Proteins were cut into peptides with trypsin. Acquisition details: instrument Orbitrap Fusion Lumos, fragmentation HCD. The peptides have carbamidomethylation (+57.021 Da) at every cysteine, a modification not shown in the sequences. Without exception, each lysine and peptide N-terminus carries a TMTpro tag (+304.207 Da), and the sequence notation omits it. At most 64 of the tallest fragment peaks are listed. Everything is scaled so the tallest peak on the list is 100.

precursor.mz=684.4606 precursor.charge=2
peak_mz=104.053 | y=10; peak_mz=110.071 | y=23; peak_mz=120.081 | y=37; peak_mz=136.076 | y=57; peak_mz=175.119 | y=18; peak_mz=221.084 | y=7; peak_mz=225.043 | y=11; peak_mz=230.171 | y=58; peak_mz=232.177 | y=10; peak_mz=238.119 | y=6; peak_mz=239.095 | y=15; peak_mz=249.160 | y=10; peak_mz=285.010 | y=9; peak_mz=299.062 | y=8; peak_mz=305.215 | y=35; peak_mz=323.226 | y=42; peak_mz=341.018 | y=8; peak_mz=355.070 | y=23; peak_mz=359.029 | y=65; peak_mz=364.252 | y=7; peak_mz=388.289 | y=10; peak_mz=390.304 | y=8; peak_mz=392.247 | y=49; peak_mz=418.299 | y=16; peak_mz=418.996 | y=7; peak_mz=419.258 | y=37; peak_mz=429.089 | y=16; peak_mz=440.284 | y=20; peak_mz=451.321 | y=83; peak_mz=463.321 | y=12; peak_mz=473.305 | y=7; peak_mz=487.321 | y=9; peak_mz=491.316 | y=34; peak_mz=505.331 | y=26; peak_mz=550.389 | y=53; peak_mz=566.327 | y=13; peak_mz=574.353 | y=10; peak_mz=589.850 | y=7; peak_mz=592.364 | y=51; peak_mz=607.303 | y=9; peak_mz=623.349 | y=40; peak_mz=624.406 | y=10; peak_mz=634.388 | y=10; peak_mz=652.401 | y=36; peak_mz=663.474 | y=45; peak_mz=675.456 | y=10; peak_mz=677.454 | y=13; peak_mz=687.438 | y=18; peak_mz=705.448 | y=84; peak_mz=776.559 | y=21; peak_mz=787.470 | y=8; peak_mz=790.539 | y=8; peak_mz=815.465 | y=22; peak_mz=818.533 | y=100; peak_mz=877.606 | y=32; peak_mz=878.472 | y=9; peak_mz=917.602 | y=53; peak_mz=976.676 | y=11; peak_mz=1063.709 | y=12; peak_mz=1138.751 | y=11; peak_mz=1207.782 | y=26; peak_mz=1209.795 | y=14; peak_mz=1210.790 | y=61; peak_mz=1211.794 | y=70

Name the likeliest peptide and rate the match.
SVTLLVK (prob. 99%)

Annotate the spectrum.
818.533 b5
705.448 b4
451.321 y1
917.602 b6
550.389 y2
592.364 b3
392.247 b1
663.474 y3
305.215 tag ion
491.316 b2
877.606 y5
776.559 y4
687.438 b4-18
677.454 a4
463.321 a2
976.676 y6
574.353 b3-18
675.456 prec-18^2
790.539 a5
364.252 a1
473.305 b2-18